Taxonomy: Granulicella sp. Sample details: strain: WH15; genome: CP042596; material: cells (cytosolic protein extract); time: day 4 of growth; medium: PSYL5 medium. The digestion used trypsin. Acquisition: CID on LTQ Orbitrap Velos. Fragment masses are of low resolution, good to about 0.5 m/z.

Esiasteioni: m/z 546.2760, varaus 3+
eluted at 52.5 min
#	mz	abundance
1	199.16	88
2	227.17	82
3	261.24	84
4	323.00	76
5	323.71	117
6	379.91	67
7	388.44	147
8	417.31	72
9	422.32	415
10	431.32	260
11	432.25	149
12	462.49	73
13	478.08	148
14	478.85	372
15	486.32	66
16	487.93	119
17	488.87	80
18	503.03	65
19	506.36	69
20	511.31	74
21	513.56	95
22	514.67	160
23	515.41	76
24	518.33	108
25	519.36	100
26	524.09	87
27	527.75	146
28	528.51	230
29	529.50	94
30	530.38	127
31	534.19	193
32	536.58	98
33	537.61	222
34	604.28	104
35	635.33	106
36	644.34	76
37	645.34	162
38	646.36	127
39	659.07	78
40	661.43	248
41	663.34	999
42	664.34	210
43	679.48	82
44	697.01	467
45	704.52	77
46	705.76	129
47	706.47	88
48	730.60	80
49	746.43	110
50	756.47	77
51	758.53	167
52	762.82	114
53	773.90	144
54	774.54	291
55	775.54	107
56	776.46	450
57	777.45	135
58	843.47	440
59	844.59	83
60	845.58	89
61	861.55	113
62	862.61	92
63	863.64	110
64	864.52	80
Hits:
* LIDATM[+15.9949]ISIDGTENK (confidence 99%)
Molecular formula: C68H117N17O27S; Calculated monoisotopic mass: 1635.8026 Da; Precursor error: +2.2 ppm; Explained intensity: 54%; From protein: Enolase (eno, A0A4Q0T1A9); Protein positions: 138-152; Neutral mass: 1635.806 Da
Peaks accounted for: [(227.17, "b2"), (261.24, "y2"), (379.91, "y7-H2O²⁺"), (422.32, "b8-H2O²⁺"), (431.32, "b8²⁺"), (478.85, "b9-H2O²⁺"), (487.93, "b9²⁺"), (530.38, "y5-H2O"), (645.34, "y6-H2O"), (661.43, "b6"), (663.34, "y6"), (664.34, "y6 isotope"), (697.01, "y13-H2O²⁺"), (756.47, "b7-H2O"), (774.54, "b7"), (775.54, "b7 isotope"), (776.46, "y7"), (777.45, "y7 isotope"), (843.47, "b8-H2O"), (844.59, "b8-H2O isotope"), (861.55, "b8"), (863.64, "y8")]